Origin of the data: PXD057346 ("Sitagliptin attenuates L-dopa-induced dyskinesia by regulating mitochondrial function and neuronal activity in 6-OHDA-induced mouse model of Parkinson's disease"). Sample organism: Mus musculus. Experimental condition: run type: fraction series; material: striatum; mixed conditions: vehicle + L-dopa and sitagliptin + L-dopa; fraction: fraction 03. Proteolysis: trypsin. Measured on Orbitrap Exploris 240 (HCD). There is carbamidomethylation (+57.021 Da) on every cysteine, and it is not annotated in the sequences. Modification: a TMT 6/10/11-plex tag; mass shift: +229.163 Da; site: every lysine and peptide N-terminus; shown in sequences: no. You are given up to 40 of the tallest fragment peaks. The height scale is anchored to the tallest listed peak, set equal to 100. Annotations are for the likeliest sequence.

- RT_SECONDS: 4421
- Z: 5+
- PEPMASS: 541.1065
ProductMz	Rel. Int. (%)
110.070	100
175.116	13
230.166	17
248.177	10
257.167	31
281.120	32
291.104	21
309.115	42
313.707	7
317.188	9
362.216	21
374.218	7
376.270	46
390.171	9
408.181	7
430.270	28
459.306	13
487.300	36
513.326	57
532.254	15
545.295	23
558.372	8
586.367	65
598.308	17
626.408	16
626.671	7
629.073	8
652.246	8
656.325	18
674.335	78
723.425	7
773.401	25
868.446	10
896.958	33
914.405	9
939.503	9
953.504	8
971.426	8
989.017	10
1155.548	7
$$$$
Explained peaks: 376.270 is y1 +K; 513.326 is y2 +H; 257.167 is y2++; 626.408 is y3 +L; 313.707 is y3++; 374.218 is b2 +SG; 487.300 is b3 +L; 586.367 is b4 +V; 723.425 is b5 +H; 362.216 is b5++; 868.446 is b14++; 896.958 is b15++ +G; 598.308 is b15+++; 953.504 is b16++ +I; 989.017 is b17++ +A; 459.306 is a3; 558.372 is a4; 110.070 is imm. H; 230.166 is whole tag
Likeliest peptide: SGLVHVGDELREVN[Deamidated]GIAVLHK, probability 85%; or something unlisted, probability 15%
Modified residues: deamidation on N14 | Formula: C114[13C]8H203N31[15N]2O35 | Theoretical neutral mass: 2700.5328 Da | Share of listed intensity explained: 57% | Residues the ladder does not order: S1-G2, V6-N14